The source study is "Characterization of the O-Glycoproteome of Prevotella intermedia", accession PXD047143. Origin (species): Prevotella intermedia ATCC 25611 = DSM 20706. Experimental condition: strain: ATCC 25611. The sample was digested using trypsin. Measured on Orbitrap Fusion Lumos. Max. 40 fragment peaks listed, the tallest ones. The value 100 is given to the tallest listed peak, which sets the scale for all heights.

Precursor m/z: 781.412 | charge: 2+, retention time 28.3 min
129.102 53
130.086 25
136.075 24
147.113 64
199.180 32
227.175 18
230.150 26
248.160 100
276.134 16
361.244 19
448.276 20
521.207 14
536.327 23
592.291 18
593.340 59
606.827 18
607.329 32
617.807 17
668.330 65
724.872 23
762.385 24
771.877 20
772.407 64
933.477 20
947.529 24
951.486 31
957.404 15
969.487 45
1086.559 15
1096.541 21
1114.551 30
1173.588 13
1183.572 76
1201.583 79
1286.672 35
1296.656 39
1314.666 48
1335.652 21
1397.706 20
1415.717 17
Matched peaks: 147.113 y1 +K; 248.160 y2 +T; 361.244 y3 +L; 448.276 y4 +S; 969.487 y9; 617.807 y11^2 +AH[+57.0215]; 1335.652 y12 +T; 668.330 y12^2; 724.872 y13^2 +L; 227.175 b2 +LL; 593.340 b5 +TAH[+57.0215]; 951.486 b9; 1114.551 b10 +Y; 1201.583 b11 +S; 1314.666 b12 +L; 1415.717 b13 +T; 129.102 y1-H2O; 130.086 y1-NH3; 230.150 y2-H2O; 933.477 b9-H2O; 1096.541 b10-H2O; 1183.572 b11-H2O; 592.291 b11-H2O^2; 1296.656 b12-H2O; 1397.706 b13-H2O; 199.180 a2; 1086.559 a10; 1173.588 a11; 1286.672 a12; 772.407 p-H2O^2; 136.075 Y immonium
Rank 1: LLTAH[+57.0215]PSSSYSLTK (75%)
Neutral mass: 1560.809 Da